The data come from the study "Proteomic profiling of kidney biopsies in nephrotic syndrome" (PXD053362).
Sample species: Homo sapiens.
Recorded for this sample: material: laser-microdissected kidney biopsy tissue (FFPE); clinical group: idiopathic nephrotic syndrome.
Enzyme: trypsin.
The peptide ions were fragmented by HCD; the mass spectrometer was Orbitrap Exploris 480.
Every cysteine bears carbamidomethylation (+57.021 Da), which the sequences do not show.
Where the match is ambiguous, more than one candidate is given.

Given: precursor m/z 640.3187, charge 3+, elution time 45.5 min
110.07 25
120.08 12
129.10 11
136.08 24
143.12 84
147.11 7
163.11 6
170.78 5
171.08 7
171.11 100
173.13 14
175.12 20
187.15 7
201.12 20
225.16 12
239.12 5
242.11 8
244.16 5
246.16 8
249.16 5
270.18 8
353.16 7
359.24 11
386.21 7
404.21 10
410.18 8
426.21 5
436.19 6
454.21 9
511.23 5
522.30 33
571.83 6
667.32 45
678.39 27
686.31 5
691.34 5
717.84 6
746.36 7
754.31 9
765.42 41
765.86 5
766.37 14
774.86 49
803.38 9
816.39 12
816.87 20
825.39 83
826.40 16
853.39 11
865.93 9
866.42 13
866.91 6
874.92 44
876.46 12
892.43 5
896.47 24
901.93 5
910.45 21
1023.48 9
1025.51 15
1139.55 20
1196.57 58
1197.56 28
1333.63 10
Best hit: VAVTGGTHGNEMSGVYLAR
Match probability: 0.99
Theoretical neutral mass: 1917.9367 Da | Intensity explained: 77% | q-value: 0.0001 | Protein's organism: Homo sapiens | Measured neutral mass: 1917.934 Da | Order not shown by the fragments: G14-V15
Fragment matches: y1 (175.12) | y2 (246.16) | y3 (359.24) | y4 (522.30) | y6 (678.39) | y7 (765.42) | y8 (896.47) | y9 (1025.51) | y10 (1139.55) | y11 (1196.57) | y12 (1333.63) | y12(2+) (667.32) | y13(2+) (717.84) | y14(2+) (746.36) | y15(2+) (774.86) | y16(2+) (825.39) | y17(2+) (874.92) | y18(2+) (910.45) | b2 (171.11) | b3 (270.18) | b11 (1023.48) | y15-H2O(2+) (765.86) | y16-H2O(2+) (816.39) | y16-NH3(2+) (816.87) | y17-NH3(2+) (866.42) | y18-NH3(2+) (901.93) | a2 (143.12) | int. VT-CO (173.13) | int. VT (201.12) | int. TH (239.12) | int. GGTH (353.16) | int. THGN (410.18) | immonium H (110.07) | immonium Y (136.08)